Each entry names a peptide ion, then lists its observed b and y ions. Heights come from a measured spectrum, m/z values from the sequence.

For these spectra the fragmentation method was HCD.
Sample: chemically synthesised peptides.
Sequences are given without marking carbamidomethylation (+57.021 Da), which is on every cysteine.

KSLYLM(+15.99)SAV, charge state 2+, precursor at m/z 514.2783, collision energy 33
605.366 : 100 b5
118.086 : 64 y1
839.433 : 48 b7
492.282 : 41 b4
376.704 : 35 b6²⁺
189.123 : 29 y2
752.401 : 29 b6
910.470 : 22 b8
329.218 : 13 b3
420.220 : 7 b7²⁺
423.191 : 7 y4
216.134 : 5 b2
276.155 : 5 y3
303.186 : 5 b5²⁺

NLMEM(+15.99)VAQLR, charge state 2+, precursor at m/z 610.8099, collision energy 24
993.486 : 100 y8
862.445 : 62 y7
228.134 : 59 b2
497.246 : 59 y8²⁺
487.299 : 47 y4
733.403 : 34 y6
586.367 : 28 y5
359.175 : 22 b3
416.262 : 22 y3
288.203 : 19 y2
175.119 : 16 y1
488.217 : 6 b4
553.788 : 6 y9²⁺
635.253 : 6 b5

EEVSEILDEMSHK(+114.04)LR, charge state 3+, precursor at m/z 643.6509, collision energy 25
786.396 : 100 y12²⁺
621.817 : 50 y9²⁺
678.359 : 45 y10²⁺
835.930 : 42 y13²⁺
742.880 : 35 y11²⁺
259.092 : 15 b2
565.275 : 15 y8²⁺
900.451 : 4 y14²⁺
175.119 : 3 y1
507.761 : 3 y7²⁺
358.161 : 2 b3
443.240 : 2 y6²⁺
530.341 : 2 y3
754.432 : 2 y5
885.472 : 2 y6
1129.542 : 2 y8
288.203 : 1 y2

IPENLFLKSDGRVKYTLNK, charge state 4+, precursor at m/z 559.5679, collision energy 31
708.060 : 100 y18³⁺
539.822 : 35 y9²⁺
640.852 : 19 y11²⁺
675.709 : 18 y17³⁺
147.113 : 15 y1
704.899 : 11 y12²⁺
761.441 : 11 y13²⁺
834.975 : 11 y14²⁺
948.539 : 10 y16²⁺
261.156 : 9 y2
632.695 : 9 y16³⁺
454.230 : 8 b4
621.344 : 5 b16³⁺
211.144 : 4 b2
714.382 : 4 b6
931.512 : 4 b16²⁺
1013.060 : 4 y17²⁺
470.268 : 3 y12³⁺
556.986 : 3 y14³⁺
597.336 : 3 y10²⁺
638.351 : 3 y5
891.517 : 3 y15²⁺
374.240 : 1 y3
507.963 : 1 y13³⁺
567.314 : 1 b5
579.314 : 1 b10²⁺
594.681 : 1 y15³⁺
697.053 : 1 b18³⁺
827.466 : 1 b7

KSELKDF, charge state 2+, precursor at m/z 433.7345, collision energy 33
409.208 : 100 y3
166.086 : 95 y1
738.367 : 77 y6
281.113 : 50 y2
522.292 : 45 y4
458.261 : 41 b4
586.356 : 27 b5
351.195 : 23 b6²⁺
216.134 : 14 b2
345.177 : 14 b3
651.335 : 14 y5
701.383 : 14 b6

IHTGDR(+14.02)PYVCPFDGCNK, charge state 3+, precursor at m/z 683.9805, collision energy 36
251.150 : 100 b2
478.208 : 51 y4
900.396 : 45 y15²⁺
837.356 : 35 y7
261.156 : 28 y2
849.872 : 16 y14²⁺
147.113 : 15 y1
593.235 : 15 y5
421.186 : 11 y3
997.387 : 11 y8
763.848 : 9 y12²⁺
740.303 : 8 y6
607.293 : 7 b10²⁺
352.198 : 5 b3
419.182 : 3 y7²⁺
1053.548 : 3 b9
527.277 : 2 b9²⁺

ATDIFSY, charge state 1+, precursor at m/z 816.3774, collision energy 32
288.119 : 100 b3
401.203 : 16 b4
269.113 : 13 y2
173.092 : 9 b2
182.081 : 7 y1
416.182 : 3 y3
548.271 : 2 b5

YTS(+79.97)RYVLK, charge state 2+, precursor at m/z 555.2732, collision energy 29
147.113 : 100 y1
260.197 : 67 y2
850.349 : 27 b6
963.434 : 20 b7
751.281 : 10 b5
265.118 : 8 b2
678.430 : 8 y5
359.265 : 6 y3
522.329 : 6 y4
845.428 : 6 y6
423.218 : 5 y6²⁺
432.117 : 4 b3

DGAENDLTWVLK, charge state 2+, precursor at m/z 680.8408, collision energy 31
173.056 : 100 b2
988.546 : 78 y8
244.093 : 63 b3
646.392 : 55 y5
260.197 : 53 y2
545.345 : 39 y4
1117.589 : 39 y9
874.503 : 38 y7
759.476 : 37 y6
147.113 : 34 y1
359.265 : 33 y3
373.135 : 12 b4
602.205 : 6 b6
1188.626 : 4 y10
487.178 : 3 b5
715.289 : 2 b7
816.337 : 2 b8
594.817 : 1 y10²⁺